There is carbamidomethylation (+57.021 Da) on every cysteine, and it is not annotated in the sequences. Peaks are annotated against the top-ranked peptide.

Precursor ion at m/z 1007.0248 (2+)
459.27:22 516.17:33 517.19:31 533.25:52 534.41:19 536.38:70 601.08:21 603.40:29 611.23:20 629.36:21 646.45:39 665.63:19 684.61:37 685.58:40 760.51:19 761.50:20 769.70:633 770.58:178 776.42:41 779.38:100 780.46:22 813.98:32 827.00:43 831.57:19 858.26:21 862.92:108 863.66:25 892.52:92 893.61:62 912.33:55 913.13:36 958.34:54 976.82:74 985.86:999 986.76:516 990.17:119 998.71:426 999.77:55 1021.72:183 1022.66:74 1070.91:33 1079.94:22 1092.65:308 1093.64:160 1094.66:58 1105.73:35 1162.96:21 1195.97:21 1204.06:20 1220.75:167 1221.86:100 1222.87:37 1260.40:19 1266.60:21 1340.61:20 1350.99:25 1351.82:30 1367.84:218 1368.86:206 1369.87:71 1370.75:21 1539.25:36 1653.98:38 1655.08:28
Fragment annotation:
y4	536.38
y6	779.38
y7	892.52
y8	1021.72
y9	1092.65
y10	1220.75
y11	1367.84
y11++	684.61
y13++	769.70
y14++	827.00
y15++	862.92
b5	533.25
b6	646.45
y6-H2O	761.50
b4-NH3	459.27
b6-NH3	629.36
b7-NH3	776.42
b5 isotope	534.41
y6 isotope	780.46
y8 isotope	1022.66
y9 isotope	1093.64
y10 isotope	1221.86
y11 isotope	1368.86
Call: (carb)-FVADGIFKAELNEFLTR (confidence 85%); else something unlisted (confidence 15%)
Mods: carbamylation on the N-terminus
Formula: C93H141N23O27
Calculated monoisotopic mass: 2012.0367 Da
Backbone bonds with an ion: 11 of 16
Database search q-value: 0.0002
Observed mass: 2012.035 Da

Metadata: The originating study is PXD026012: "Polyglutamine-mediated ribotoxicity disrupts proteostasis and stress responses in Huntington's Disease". Species listed for the study: Homo sapiens and Mus musculus. Experimental condition: method: CID, ion trap MS/MS peak list (MaxQuant). Protease used: trypsin. Fragment m/z values are accurate only to about 0.5.